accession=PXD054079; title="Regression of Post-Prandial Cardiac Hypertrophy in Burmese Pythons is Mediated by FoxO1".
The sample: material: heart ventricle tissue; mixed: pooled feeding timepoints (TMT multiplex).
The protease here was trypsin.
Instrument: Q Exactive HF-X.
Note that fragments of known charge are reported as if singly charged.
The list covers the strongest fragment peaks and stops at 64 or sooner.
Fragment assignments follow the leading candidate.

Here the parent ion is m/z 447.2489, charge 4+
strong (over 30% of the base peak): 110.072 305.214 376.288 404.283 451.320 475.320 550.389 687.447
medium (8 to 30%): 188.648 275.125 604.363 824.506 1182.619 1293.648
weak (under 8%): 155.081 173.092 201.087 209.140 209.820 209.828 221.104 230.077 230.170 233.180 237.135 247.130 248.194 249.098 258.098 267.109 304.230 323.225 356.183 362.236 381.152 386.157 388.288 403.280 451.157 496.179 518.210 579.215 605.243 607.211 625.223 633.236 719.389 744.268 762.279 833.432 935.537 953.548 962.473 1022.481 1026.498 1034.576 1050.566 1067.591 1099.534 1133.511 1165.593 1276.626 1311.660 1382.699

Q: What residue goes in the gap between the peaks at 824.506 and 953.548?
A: That is a gap of 129.042, so it matches glutamate (E) (residue mass 129.043).

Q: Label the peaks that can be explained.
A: immonium H 110.072 | internal AE-CO 173.092 | internal AE 201.087 | internal HV-CO 209.140 | internal DN 230.077 | internal HV 237.135 | internal HH-CO 247.130 | internal EH-H2O 249.098 | internal EH 267.109 | internal HH 275.125 | whole tag 305.214 | a1 376.288 | internal NEH 381.152 | b1 404.283 | y1 451.320 | b2 475.320 | internal DNEH 496.179 | internal NEHH 518.210 | y2 550.389 | b3 604.363 | y3 687.447 | b4 719.389 | y4 824.506 | b5 833.432 | y5-H2O 935.537 | y5 953.548 | b6 962.473 | y6-NH3 1050.566 | y6 1067.591 | b7 1099.534 | y7-NH3 1165.593 | y7 1182.619 | y8-H2O 1293.648 | y8 1311.660 | y9 1382.699

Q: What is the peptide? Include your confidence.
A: (tmtpro)-VAEDNEHHVK(tmtpro)
Chance of being right: 0.99
Close rivals: nothing close

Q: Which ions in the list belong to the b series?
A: b1, b2, b3, b4, b5, b6 and b7.

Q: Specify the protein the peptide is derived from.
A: Golgi apparatus protein 1 (GLG1, A0A9F5MWM7), residues 55 to 64.

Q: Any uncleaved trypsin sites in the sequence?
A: It has none.

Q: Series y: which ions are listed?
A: y1, y2, y3, y4, y5, y6, y7, y8 and y9.